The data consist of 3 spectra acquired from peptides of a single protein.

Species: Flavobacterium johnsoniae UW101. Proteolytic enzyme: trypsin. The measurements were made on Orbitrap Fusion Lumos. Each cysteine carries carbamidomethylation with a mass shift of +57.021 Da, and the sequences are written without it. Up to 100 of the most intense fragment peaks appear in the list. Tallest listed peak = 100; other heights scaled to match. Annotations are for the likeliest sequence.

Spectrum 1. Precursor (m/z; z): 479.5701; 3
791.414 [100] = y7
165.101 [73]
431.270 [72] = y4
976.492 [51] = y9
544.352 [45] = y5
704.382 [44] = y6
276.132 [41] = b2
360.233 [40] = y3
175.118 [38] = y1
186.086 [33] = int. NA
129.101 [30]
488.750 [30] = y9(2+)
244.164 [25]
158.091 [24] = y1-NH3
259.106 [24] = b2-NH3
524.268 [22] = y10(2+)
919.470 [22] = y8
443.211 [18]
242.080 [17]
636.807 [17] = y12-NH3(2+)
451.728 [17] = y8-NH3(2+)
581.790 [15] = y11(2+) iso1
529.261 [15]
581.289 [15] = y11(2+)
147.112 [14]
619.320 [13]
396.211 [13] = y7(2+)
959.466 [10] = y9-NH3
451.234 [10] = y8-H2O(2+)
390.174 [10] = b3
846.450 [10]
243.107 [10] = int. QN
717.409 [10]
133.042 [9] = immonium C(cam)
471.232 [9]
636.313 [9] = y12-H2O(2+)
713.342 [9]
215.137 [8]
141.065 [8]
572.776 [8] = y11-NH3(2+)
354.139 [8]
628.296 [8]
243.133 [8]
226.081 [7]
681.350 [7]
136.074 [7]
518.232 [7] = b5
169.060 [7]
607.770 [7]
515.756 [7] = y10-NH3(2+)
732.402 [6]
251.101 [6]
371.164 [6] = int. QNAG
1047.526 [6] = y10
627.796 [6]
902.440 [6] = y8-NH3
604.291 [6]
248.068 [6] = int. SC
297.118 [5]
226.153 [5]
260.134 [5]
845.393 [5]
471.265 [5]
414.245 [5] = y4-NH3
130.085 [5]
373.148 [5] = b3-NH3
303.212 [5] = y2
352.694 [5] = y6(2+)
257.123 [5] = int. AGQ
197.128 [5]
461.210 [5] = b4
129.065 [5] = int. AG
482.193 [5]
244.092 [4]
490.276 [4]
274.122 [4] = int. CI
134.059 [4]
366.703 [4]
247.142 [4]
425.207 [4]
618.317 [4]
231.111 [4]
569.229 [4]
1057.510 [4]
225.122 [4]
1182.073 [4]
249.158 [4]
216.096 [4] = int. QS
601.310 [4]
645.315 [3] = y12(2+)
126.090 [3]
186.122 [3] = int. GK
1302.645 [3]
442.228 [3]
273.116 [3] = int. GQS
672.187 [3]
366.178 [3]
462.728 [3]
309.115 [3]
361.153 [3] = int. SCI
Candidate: FQNAGQSCIAGKR, 0.99

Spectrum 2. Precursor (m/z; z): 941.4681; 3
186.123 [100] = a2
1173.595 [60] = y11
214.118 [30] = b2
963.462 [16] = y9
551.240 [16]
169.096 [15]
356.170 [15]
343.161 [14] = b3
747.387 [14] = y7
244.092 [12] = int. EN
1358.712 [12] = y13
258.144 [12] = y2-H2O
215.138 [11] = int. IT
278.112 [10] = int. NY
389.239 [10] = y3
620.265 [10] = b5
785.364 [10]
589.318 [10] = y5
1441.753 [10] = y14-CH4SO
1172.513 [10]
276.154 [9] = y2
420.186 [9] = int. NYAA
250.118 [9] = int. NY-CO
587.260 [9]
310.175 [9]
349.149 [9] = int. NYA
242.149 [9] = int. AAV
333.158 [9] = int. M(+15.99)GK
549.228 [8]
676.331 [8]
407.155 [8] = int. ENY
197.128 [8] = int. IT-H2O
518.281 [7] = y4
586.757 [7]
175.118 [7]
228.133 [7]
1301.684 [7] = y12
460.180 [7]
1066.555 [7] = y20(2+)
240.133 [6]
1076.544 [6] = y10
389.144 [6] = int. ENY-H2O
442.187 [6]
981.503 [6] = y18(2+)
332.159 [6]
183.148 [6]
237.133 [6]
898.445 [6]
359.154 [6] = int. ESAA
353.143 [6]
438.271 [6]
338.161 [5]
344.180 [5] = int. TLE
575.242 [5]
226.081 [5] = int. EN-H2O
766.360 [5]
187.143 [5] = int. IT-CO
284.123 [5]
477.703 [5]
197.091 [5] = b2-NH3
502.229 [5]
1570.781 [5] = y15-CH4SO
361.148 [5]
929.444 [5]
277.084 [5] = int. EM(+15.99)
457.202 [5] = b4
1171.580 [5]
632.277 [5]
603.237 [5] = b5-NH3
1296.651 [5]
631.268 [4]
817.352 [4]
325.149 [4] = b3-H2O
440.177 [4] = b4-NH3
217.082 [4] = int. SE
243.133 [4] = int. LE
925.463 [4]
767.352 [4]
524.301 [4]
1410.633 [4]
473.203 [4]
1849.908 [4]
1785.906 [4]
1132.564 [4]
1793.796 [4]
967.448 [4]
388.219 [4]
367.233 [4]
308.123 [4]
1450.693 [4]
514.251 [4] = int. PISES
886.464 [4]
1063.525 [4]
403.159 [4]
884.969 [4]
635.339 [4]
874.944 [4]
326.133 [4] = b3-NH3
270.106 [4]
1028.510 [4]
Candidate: NVENYAAVITLEM(+15.99)GKPISESAAEIEK, 0.99

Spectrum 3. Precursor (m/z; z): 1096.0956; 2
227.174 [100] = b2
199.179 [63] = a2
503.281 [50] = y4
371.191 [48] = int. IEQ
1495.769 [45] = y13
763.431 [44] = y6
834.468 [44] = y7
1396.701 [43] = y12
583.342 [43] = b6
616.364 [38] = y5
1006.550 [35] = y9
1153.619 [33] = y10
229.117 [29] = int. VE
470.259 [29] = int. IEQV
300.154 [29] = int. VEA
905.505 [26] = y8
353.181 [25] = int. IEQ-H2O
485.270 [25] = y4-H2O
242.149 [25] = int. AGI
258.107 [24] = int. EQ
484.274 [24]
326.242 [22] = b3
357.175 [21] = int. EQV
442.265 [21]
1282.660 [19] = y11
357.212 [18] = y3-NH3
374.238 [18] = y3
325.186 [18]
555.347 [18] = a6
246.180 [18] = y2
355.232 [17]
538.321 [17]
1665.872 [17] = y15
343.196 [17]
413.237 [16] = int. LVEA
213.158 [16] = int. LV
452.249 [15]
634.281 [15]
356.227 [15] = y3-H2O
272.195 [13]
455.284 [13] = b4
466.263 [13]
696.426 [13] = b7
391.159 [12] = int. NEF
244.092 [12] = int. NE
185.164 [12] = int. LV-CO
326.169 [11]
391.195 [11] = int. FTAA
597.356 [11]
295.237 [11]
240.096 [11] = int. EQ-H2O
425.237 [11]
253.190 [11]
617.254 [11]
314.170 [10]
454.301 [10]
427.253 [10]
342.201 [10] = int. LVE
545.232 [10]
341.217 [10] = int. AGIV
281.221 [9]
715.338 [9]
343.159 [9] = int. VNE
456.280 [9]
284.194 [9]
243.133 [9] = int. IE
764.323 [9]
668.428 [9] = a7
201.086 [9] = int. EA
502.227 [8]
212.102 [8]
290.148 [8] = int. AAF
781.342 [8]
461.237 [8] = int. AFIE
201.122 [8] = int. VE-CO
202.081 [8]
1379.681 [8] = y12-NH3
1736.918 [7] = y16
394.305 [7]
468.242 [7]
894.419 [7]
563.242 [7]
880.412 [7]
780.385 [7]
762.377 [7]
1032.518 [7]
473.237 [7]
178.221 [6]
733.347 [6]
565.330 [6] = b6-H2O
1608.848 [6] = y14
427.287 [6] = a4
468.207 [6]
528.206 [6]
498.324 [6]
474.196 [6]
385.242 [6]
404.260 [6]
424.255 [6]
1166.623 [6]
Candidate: LLVEAGIVNEFTAAFIEQVK, 0.99

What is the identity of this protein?
Aldehyde dehydrogenase (Fjoh_4244, A5FC19).

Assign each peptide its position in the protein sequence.
NVENYAAVITLEMGKPISESAAEIEK (60-85), FQNAGQSCIAGKR (254-266), LLVEAGIVNEFTAAFIEQVK (267-286).

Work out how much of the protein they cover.
59 of 452 amino acid residues (13%).